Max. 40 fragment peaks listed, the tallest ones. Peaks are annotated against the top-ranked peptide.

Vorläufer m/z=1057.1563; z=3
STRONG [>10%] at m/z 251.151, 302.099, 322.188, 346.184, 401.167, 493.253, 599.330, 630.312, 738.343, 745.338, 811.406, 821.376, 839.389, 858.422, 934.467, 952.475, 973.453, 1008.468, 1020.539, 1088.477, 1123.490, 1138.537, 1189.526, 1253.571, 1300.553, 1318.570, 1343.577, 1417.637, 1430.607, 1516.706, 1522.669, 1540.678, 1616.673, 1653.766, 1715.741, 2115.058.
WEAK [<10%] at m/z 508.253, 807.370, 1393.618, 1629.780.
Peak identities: 1417.64 -> y12+ | 1318.57 -> y11+ | 630.31 -> y5+ | 1516.71 -> y13+ | 1189.53 -> y10+ | 1540.68 -> b15+ | 251.15 -> b2+ | 952.48 -> b9+ | 745.34 -> y6+ | 1138.54 -> b11+ | 302.10 -> internal GEN[Deamidated] | 1088.48 -> y9+ | 1522.67 -> b15-H2O+ | 839.39 -> b8+ | 973.45 -> y8+ | 1300.55 -> y11-H2O+ | 934.47 -> b9-H2O+ | 858.42 -> y7+ | 821.38 -> b8-H2O+ | 738.34 -> b7+ | 322.19 -> b3+ | 493.25 -> y4+ | 346.18 -> y3+ | 1653.77 -> b16+ | 1253.57 -> b12+ | 1393.62 -> b14-H2O+ | 508.25 -> b5+ | 1629.78 -> y14+
Best match: LHAGETETIGEN[Deamidated]GTEIVVETDDIDHFGNR
Confidence in the match: secure, 98%
PTMs: deamidation on N12
Mass error: -0.4 ppm
Bond coverage: 20 of 28
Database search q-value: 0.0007
Protein match: DNA-directed RNA polymerase subunit beta (rpoB, A0ABY3Z409)
Protein's organism: Streptomyces rimosus
Observed mass: 3168.447 Da

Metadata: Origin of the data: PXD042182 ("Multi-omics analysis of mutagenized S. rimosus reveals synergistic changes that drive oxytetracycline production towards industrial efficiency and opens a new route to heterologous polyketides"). Biological source: Streptomyces rimosus subsp. rimosus. Conditions of this sample: material: cells. The peptides come from proteins digested with trypsin. Acquisition instrument: Q Exactive HF. Fragment m/z values are singly charged equivalents where a charge could be assigned, and as recorded otherwise.